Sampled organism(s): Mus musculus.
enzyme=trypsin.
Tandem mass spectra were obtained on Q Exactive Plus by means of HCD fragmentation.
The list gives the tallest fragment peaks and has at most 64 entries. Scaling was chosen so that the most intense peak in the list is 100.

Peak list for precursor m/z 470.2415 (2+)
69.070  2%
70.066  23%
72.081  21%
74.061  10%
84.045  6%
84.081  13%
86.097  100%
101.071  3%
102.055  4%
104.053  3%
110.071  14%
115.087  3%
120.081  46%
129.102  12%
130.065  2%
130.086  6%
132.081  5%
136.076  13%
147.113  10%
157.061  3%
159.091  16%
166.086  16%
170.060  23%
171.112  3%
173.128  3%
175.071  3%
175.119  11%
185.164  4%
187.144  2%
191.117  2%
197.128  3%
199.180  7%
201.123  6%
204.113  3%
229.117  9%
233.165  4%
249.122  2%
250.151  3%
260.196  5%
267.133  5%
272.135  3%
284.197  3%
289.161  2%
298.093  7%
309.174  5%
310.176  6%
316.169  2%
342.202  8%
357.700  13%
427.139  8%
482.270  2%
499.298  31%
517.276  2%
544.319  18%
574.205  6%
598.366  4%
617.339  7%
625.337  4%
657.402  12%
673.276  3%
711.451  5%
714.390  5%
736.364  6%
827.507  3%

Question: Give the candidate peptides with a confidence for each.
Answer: WQMALYK, probability 0.95

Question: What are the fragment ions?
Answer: {"Imm-Q-17": 84.05, "Imm-K-17": 84.08, "Imm-L/I": 86.10, "Imm-Q": 101.07, "Imm-M": 104.05, "y1-18": 129.10, "y1-17": 130.09, "Imm-Y": 136.08, "y1": 147.11, "Imm-W": 159.09, "y2": 310.18, "int MAL": 316.17, "y5": 625.34, "y6-17": 736.36}
Probable co-eluting peptide: LGIIGVVNR/2 at m/z 470.80, with b2 171.11, y1 175.12, b3 284.20, y2 289.16, y5 544.32, y6 657.40, y8 827.51